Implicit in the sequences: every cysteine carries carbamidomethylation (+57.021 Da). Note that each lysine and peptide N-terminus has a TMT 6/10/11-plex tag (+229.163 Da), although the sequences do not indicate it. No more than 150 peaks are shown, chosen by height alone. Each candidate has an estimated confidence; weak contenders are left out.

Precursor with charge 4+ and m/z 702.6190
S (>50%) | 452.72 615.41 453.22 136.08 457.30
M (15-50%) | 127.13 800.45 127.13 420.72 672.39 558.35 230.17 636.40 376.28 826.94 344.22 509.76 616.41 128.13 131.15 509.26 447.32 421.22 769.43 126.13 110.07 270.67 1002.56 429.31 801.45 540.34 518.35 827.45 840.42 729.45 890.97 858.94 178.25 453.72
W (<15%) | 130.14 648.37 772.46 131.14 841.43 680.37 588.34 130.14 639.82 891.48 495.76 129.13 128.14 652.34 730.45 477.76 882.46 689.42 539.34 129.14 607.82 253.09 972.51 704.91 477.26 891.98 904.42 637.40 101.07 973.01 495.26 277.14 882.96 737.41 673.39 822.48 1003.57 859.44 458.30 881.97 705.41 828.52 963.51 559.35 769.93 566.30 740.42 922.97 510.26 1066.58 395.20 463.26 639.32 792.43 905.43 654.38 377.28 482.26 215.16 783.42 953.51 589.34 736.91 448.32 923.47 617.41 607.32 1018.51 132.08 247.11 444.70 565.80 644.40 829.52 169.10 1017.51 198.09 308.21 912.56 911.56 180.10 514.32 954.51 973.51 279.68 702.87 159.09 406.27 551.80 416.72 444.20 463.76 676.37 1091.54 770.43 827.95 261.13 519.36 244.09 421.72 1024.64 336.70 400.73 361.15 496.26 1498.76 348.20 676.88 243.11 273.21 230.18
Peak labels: 101.07 imm Q, 110.07 imm H, 126.13 reporter ion, 127.13 reporter ion, 127.13 reporter ion, 128.13 reporter ion, 128.14 reporter ion, 129.13 reporter ion, 129.14 reporter ion, 130.14 reporter ion, 130.14 reporter ion, 131.14 reporter ion, 131.15 reporter ion, 136.08 imm Y, 159.09 imm W, 230.17 whole tag, 344.22 b1+, 376.28 y1+, 377.28 y1+ isotope, 429.31 a2+, 457.30 b2+, 458.30 b2+ isotope, 539.34 y2+, 540.34 b3-H2O+, 558.35 b3+, 559.35 b3+ isotope, 636.40 y3+, 637.40 y3+ isotope, 644.40 a4+, 648.37 y8-CH4SO++, 654.38 b4-H2O+, 672.39 b4+, 673.39 b4+ isotope, 680.37 y8++, 704.91 y9-CH4SO++, 705.41 y9-CH4SO++ isotope, 736.91 y9++, 737.41 y9++ isotope, 772.46 a5+, 783.42 b5-NH3+, 792.43 y10-H2O++, 800.45 b5+, 801.45 b5+ isotope, 822.48 y4+, 826.94 y11-CH4SO++, 827.45 y11-CH4SO++ isotope, 827.95 y11-CH4SO++ 2nd isotope, 858.94 y11++, 859.44 y11++ isotope, 890.97 y12-CH4SO++, 891.48 y12-CH4SO++ isotope, 891.98 y12-CH4SO++ 2nd isotope, 922.97 y12++, 923.47 y12++ isotope, 963.51 b6+, 1002.56 y6-CH4SO+, 1003.57 y6-CH4SO+ isotope, 1066.58 y6+
Call: NITNQYQDELHRPM[Oxidation]WPYK
Estimated probability: 70%
Runners-up: NITNQYQDELHRP[Oxidation]MWPYK, probability 20%
The site of the modification is ambiguous.
Source protein: Sulfite reductase, dissimilatory-type alpha subunit (Dhaf_0252, B8G0Q1) | Protein's organism: Desulfitobacterium hafniense | Precursor neutral mass: 2806.447 Da

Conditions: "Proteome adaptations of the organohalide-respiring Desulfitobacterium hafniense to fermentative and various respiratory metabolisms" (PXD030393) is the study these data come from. This one is from Desulfitobacterium hafniense DCB-2. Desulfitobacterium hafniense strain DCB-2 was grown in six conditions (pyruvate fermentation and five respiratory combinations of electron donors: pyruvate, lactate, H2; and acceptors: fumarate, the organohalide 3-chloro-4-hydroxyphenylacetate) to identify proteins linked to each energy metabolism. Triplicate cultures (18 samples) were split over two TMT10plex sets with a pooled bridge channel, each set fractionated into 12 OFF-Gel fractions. Sample conditions: strain: DCB-2; material: cells; extract: OFF-Gel peptide fraction; fraction: 09. Proteins were proteolysed with trypsin. These are HCD spectra acquired on Orbitrap Fusion Lumos.